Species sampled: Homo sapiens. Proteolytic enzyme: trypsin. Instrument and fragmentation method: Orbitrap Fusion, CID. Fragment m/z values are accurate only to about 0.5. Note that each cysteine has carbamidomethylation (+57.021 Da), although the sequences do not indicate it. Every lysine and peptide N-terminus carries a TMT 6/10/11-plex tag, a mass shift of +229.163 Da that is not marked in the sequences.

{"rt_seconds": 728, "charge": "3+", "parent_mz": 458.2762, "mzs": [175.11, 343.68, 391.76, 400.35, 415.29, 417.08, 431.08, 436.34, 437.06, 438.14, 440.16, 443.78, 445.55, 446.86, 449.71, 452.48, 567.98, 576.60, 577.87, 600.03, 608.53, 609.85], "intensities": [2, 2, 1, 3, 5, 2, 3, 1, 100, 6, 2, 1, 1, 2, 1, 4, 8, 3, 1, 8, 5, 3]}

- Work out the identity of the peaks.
  175.11 → y1
437.06 → y3
438.14 → y3 13C
452.48 → prec-18^3
600.03 → b6^2

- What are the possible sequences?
  KVLHM[Oxidation]DR (0.90)

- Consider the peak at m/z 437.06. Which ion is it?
  The peak at m/z 437.06 comes from y3, that is, the last 3 residues (MDR), charge 1+.

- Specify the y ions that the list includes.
  y1 and y3.

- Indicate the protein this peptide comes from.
  Rab GDP dissociation inhibitor alpha (GDI1, P31150), residues 29 to 35 (not unique: other genes encoding it, 1).